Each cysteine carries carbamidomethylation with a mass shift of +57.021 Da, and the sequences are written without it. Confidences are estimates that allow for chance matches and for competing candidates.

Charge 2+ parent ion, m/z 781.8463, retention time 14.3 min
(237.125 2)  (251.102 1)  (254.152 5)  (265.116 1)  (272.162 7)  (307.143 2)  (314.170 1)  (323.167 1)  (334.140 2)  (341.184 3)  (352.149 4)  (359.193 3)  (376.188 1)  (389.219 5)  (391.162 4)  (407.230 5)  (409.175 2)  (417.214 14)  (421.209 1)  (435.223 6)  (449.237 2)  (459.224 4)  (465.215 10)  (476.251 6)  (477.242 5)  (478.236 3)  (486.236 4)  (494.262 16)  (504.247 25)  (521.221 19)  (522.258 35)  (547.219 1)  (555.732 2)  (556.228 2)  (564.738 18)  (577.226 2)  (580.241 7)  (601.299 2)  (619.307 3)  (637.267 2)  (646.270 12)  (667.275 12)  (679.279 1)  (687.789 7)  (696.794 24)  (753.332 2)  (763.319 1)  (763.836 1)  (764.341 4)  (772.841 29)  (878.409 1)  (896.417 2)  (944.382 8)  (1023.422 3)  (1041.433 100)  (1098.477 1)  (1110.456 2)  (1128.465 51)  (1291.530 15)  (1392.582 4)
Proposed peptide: GLTYSPYNSDGTCK
Estimated probability: 0.50
Alternative assignments: GITYSPYNSDGTCK - 0.50
Precursor neutral mass: 1561.678 Da
Fragment matches (best match): y2 = 307.143, y4 = 465.215, y5 = 580.241, y6 = 667.275, y7++ = 391.162, y8 = 944.382, y9 = 1041.433, y9++ = 521.221, y10 = 1128.465, y10++ = 564.738, y11 = 1291.530, y11++ = 646.270, y12 = 1392.582, y12++ = 696.794, y13++ = 753.332, b3 = 272.162, b4 = 435.223, b5 = 522.258, b6 = 619.307, b8 = 896.417, b10 = 1098.477, y9-H2O = 1023.422, y10-H2O = 1110.456, y10-H2O++ = 555.732, y10-NH3++ = 556.228, y11-H2O++ = 637.267, y12-H2O++ = 687.789, b3-H2O = 254.152, b4-H2O = 417.214, b5-H2O = 504.247, b6-H2O = 601.299, b8-H2O = 878.409, a4 = 407.230, a5 = 494.262, precursor-H2O++ = 772.841, int(YS) = 251.102, int(TYS-H2O) = 334.140, int(TYS) = 352.149, int(PYNSD) = 577.226

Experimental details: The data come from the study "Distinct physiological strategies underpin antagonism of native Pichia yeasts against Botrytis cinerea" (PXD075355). Organisms in this study: Pichia kudriavzevii and Pichia kluyveri. The study examines the physiological strategies by which native Pichia yeasts antagonise the grey mould fungus Botrytis cinerea. Proteomes of Pichia kluyveri and Pichia kudriavzevii grown in mono-culture were profiled by label-free proteomics; only one run per species is deposited here. Sample details: material: cells from culture; treatment: mono-culture. enzyme=trypsin. Data were collected on timsTOF Pro.